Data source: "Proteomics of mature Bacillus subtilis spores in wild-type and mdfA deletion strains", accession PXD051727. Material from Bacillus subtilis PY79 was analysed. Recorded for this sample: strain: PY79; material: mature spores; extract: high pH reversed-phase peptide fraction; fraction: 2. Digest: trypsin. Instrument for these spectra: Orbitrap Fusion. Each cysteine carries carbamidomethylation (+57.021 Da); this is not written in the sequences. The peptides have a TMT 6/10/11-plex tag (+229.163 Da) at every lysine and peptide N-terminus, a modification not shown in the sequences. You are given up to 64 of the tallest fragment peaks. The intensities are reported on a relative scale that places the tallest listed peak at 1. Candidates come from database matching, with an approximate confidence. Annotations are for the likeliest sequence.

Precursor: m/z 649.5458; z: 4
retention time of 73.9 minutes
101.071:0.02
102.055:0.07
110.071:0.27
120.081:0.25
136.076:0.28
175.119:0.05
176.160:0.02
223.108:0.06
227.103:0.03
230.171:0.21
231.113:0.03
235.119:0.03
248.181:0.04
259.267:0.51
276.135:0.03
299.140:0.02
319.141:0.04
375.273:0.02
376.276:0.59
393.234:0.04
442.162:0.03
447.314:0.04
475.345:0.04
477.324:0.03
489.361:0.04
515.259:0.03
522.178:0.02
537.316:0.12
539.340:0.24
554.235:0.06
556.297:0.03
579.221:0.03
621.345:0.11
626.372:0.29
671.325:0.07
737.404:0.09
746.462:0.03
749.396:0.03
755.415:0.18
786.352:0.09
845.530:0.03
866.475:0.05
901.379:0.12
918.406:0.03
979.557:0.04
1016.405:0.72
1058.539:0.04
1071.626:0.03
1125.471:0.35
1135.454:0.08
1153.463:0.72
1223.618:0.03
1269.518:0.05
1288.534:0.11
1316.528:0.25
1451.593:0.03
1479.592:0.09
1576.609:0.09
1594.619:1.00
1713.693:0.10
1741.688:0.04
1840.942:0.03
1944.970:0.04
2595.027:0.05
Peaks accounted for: y1 +K = 376.276; y2 +Y = 539.340; y3 +S = 626.372; y4 +E = 755.415; b1 +Y = 393.234; b2 +Y = 556.297; b3 +D = 671.325; b4 +D = 786.352; b5 +D = 901.379; b6 +D = 1016.405; b7 +H = 1153.463; b8 +Y = 1316.528; b9 +Y = 1479.592; b10 +D = 1594.619; b11 +F = 1741.688; y4-H2O = 737.404; b7-H2O = 1135.454; b10-H2O = 1576.609; a7 = 1125.471; a8 = 1288.534; a9 = 1451.593; a11 = 1713.693; int. YYD = 442.162; int. DHYY = 579.221; immonium E = 102.055; immonium H = 110.071; immonium F = 120.081; immonium Y = 136.076; intact tag = 230.171
Interpretation: YYDDDDHYYDFVESYK
Posterior probability: 99%
Alternative assignments: -
Formula: C115[13C]8H161N21[15N]2O39; Monoisotopic mass: 2594.1531 Da; Mass error: +0.4 ppm; Intensity explained: 77%; Cleavages seen: 15 of 15; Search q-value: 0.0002; Taxon: Bacillus subtilis; Precursor neutral mass: 2594.154 Da